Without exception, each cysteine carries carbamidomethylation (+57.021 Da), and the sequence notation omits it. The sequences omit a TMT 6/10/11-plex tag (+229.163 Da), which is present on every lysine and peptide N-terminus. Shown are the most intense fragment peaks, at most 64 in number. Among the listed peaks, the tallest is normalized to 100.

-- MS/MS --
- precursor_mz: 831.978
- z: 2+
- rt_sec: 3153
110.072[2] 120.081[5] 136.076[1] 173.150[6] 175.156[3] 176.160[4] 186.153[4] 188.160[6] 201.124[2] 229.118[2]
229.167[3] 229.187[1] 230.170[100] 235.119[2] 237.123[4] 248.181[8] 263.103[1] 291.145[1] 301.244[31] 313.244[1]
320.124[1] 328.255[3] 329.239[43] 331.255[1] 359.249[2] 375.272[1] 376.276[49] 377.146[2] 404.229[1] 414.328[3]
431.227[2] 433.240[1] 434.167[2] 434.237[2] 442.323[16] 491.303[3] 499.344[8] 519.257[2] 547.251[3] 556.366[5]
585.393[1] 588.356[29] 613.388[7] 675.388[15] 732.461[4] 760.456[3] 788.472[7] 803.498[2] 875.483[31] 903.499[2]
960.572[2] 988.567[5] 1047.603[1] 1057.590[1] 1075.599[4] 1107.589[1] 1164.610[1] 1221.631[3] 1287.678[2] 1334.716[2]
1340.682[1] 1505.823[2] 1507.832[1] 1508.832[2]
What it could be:
1. VLGGGFDISPDK (99%)
PTMs: only the fixed ones
Chemical formula: C70[13C]8H125N15[15N]2O22
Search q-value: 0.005
Protein match: Thioredoxin-like mero protein (PF3D7_1104400, Q8IIV8)
Location: 255-266
Order taken from the database: none
Peaks accounted for: 376.276 = y1, 491.303 = y2, 588.356 = y3, 675.388 = y4, 788.472 = y5, 903.499 = y6, 1107.589 = y8, 1164.610 = y9, 1221.631 = y10, 1334.716 = y11, 329.239 = b1, 442.323 = b2, 499.344 = b3, 556.366 = b4, 613.388 = b5, 760.456 = b6, 875.483 = b7, 988.567 = b8, 1075.599 = b9, 1287.678 = b11, 359.249 = y1-17, 1057.590 = b9-18, 301.244 = a1, 414.328 = a2, 585.393 = a5, 732.461 = a6, 960.572 = a8, 1047.603 = a9, 201.124 = internal IS, 229.118 = internal DI, 263.103 = internal FD, 320.124 = internal GFD, 377.146 = internal GGFD, 120.081 = F immonium, 230.170 = cleaved tag

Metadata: Origin (species): Plasmodium falciparum. Target deconvolution of the antimalarial compound SC83288 in live Plasmodium falciparum using isothermal dose-response mass spectrometry cellular thermal shift assay (ITDR-MS-CETSA). Cells were treated with a 10-point drug concentration range plus DMSO, heated at one of four temperatures (37, 50, 55, 60 °C), and the dose series was multiplexed by TMT labelling and split into 20 high-pH fractions per temperature. The proteins had been digested by trypsin. For these measurements the instrument was Q Exactive and fragmentation was done by HCD.